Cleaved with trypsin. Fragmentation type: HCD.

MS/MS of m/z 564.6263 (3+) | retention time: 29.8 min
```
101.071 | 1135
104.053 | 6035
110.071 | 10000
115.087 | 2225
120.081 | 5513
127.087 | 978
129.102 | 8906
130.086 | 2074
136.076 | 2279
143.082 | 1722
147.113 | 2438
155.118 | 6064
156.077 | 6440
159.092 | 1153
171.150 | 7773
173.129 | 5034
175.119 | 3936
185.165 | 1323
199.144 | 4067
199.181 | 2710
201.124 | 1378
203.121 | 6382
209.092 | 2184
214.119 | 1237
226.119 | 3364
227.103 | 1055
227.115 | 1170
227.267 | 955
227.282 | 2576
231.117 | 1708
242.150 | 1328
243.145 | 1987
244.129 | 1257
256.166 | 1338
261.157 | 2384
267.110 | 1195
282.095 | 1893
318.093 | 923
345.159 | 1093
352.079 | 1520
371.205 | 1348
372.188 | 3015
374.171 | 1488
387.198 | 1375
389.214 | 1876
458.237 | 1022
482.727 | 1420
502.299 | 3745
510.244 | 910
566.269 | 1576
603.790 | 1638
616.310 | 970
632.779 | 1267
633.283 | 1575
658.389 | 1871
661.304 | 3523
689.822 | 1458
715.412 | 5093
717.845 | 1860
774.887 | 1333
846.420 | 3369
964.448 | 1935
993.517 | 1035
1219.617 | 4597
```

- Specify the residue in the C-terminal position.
  Lysine, i.e. K.

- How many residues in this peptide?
  15 residues long.

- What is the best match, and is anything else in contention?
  {"VMNKPEFMGGVIQNK": 0.99}

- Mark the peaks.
  Q immonium at 101.07, M immonium at 104.05, F immonium at 120.08, y1-H2O+ at 129.10, y1-NH3+ at 130.09, y1+ at 147.11, a2+ at 203.12, int. GGV at 214.12, b2+ at 231.12, y2-H2O+ at 243.15, y2-NH3+ at 244.13, y2+ at 261.16, b3+ at 345.16, y3-H2O+ at 371.21, y3-NH3+ at 372.19, int. PEF at 374.17, y3+ at 389.21, y4+ at 502.30, y6+ at 658.39, y7+ at 715.41, b7+ at 846.42, y9+ at 993.52, y11+ at 1219.62